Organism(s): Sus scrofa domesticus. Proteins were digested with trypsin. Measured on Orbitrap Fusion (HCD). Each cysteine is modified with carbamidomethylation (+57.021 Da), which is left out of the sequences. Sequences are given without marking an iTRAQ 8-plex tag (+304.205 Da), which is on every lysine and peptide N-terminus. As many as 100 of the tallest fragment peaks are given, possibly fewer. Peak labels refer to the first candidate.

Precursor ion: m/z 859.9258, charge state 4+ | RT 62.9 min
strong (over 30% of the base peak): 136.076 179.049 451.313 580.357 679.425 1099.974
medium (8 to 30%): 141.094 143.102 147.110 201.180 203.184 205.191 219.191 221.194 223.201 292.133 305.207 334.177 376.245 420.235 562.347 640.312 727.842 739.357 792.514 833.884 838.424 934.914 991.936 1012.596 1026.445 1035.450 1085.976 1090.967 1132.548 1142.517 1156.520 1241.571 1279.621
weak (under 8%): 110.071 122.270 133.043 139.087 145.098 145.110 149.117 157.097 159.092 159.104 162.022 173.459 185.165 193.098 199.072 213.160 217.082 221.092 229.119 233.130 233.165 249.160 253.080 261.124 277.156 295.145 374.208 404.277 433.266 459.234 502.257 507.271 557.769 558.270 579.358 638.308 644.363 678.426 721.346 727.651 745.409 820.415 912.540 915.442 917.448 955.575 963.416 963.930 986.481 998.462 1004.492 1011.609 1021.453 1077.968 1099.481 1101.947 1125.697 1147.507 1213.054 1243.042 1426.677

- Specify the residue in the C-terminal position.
  Lysine, K.

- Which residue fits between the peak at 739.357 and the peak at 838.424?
  Subtraction gives 99.067, which matches the residue mass of valine (V) (99.068).

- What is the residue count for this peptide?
  It contains 25 residues.

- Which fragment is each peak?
  y1 +K 451.313 | y2 +E 580.357 | y3 +V 679.425 | y4 +I 792.514 | y5 +Y 955.575 | y6 +G 1012.596 | y7 +I 1125.697 | b1 +D 420.235 | b2 +S 507.271 | b3 +M 638.308 | b4 +T 739.357 | b5 +V 838.424 | b6 +C 998.462 | b9++ +WNR 727.842 | b11++ +PD 833.884 | b13++ +SD 934.914 | b14++ +G 963.416 | b15++ +G 991.936 | b16++ +S 1035.450 | b17++ +E 1099.974 | b18++ +I 1156.520 | b19++ +I 1213.054 | b20++ +G 1241.571 | y2-H2O 562.347 | b4-H2O 721.346 | b5-H2O 820.415 | b16-H2O++ 1026.445 | b17-H2O++ 1090.967 | b18-H2O++ 1147.507 | int IV-CO 185.165 | int GY-CO 193.098 | int SE-H2O 199.072 | int IV 213.160 | int SE 217.082 | int GY 221.092 | int VE 229.119 | int YI-CO 249.160 | int YI 277.156 | int IGY 334.177 | imm. C(cam) 133.043 | imm. Y 136.076 | imm. W 159.092

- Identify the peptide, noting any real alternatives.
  {"DSMTVCWNRPDSDGGSEIIGYIVEK": "99%"}

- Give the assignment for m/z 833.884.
  m/z 833.884: b11++, the first 11 residues (DSMTVCWNRPD), charge 2+.

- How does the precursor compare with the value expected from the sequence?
  The expected m/z is 859.9298, making the error -4.6 ppm.

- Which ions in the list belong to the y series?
  y1, y2, y3, y4, y5, y6 and y7.

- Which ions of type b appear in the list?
  b1, b2, b3, b4, b5, b6, b9, b11, b13, b14, b15, b16, b17, b18, b19 and b20.